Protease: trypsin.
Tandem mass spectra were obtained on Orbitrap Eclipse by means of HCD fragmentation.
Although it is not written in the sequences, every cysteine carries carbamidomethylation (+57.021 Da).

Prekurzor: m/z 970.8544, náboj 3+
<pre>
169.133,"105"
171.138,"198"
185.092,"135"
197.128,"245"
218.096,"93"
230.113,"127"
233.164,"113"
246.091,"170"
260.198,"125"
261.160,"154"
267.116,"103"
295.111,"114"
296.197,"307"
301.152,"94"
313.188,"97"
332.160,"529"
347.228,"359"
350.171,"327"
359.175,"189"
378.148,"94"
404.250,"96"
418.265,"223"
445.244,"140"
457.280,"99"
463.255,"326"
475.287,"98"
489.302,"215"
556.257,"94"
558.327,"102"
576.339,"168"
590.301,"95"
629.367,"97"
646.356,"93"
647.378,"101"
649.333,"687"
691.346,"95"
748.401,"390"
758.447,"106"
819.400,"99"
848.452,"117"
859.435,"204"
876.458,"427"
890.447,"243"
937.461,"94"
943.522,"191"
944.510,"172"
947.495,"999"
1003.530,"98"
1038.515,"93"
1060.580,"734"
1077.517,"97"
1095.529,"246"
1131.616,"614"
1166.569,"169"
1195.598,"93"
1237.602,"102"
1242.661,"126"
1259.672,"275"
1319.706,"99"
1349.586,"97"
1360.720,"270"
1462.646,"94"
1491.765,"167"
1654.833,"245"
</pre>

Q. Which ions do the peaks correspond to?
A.
- 947.495: y9+
- 1060.580: y10+
- 649.333: y6+
- 1131.616: y11+
- 332.160: b3-H2O+
- 876.458: y8+
- 748.401: y7+
- 347.228: y3+
- 350.171: b3+
- 463.255: b4+
- 296.197: PVV internal
- 1259.672: y12+
- 1360.720: y13+
- 1654.833: y15+
- 197.128: PV internal
- 418.265: y4+
- 489.302: y5+
- 859.435: y8-NH3+
- 943.522: b9-H2O+
- 944.510: b9-NH3+
- 576.339: b5+
- 1491.765: y14+
- 261.160: FL internal
- 445.244: b4-H2O+
- 185.092: b2-H2O+
- 230.113: TQ internal
- 260.198: y2+
- 848.452: b8+
- 295.111: YM internal
- 233.164: FL-CO internal
- 169.133: PV-CO internal
- 267.116: YM-CO internal
- 558.327: b5-H2O+
- 647.378: b6+
- 819.400: y15-NH3++
- 313.188: QAL internal
- 629.367: b6-H2O+
- 590.301: PVVYM internal
- 691.346: PVVYMT internal
- 301.152: TQA internal

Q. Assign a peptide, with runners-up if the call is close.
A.
* TTFLLANSLPVVYMTQALAQVCAASLK	99%
Further peaks fit a co-eluting peptide: NMITGTSQADCAVLIVAAGTGEFEAGISK (3+, m/z 971.14): b2+ 246.091, b3+ 359.175, y4+ 404.250, y5+ 475.287, y9+ 937.461, y10+ 1038.515, y11+ 1095.529, y12+ 1166.569, y13+ 1237.602, b13+ 1349.586